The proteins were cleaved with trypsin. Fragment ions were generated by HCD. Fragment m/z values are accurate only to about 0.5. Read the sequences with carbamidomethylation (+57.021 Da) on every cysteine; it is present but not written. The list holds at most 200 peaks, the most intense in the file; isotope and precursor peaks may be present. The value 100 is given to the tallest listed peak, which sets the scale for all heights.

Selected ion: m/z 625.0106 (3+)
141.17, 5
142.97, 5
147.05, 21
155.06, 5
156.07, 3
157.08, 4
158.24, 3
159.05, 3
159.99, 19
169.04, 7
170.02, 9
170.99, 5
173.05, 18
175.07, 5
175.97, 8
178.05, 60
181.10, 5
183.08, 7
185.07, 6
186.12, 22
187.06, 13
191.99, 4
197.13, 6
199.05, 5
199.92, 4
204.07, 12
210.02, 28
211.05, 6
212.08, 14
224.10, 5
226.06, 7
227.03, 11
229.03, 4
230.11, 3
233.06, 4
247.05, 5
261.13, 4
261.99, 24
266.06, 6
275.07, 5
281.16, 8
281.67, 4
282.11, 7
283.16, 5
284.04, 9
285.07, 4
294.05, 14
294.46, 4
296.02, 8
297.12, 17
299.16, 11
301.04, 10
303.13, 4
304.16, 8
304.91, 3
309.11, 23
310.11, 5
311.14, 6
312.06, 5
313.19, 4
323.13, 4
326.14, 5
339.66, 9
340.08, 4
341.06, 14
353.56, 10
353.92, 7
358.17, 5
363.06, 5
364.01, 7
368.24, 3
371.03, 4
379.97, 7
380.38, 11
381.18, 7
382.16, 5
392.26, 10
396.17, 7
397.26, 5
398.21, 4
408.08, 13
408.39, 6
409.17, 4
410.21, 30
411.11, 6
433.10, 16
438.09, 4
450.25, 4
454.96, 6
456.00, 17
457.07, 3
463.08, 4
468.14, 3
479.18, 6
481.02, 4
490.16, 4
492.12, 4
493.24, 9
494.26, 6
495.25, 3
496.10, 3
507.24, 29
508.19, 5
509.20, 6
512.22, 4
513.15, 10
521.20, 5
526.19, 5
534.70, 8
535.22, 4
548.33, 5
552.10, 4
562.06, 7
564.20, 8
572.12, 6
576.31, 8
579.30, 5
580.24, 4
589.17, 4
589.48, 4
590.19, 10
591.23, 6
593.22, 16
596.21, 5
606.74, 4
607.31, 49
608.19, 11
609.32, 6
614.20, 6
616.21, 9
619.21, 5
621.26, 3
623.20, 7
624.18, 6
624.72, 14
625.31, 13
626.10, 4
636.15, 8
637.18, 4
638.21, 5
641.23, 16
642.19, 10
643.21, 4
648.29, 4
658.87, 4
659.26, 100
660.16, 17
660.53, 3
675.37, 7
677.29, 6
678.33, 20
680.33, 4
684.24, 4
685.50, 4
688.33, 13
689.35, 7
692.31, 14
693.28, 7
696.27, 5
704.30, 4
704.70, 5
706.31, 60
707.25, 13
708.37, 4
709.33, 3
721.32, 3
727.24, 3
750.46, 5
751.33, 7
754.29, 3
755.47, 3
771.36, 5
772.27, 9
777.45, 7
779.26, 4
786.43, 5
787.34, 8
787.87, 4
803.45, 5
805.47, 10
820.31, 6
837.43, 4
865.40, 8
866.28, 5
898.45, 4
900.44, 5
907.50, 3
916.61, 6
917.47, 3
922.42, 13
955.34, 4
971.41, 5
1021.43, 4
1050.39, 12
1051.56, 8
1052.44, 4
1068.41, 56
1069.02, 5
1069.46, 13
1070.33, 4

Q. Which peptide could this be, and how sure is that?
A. GKIPPNVVPAKIPEGGDGQ
P(correct): 0.99

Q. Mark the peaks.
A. 147.05 [y1], 186.12 [b2], 204.07 [y2], 281.16 [b3-H2O], 299.16 [b3], 301.04 [y3-H2O], 433.10 [y5], 493.24 [b5], 607.31 [b6], 608.19 [b6 M+1], 641.23 [y7-H2O], 659.26 [y7], 660.16 [y7 M+1], 688.33 [b7-H2O], 706.31 [b7], 707.25 [b7 M+1], 772.27 [y8], 805.47 [b8], 900.44 [y9], 971.41 [y10], 1068.41 [y11]

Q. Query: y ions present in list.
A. y1, y2, y5, y7, y8, y9, y10 and y11.

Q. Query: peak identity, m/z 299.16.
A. The peak at m/z 299.16 is assigned to b3, which represents the first 3 residues (GKI), charge 1+.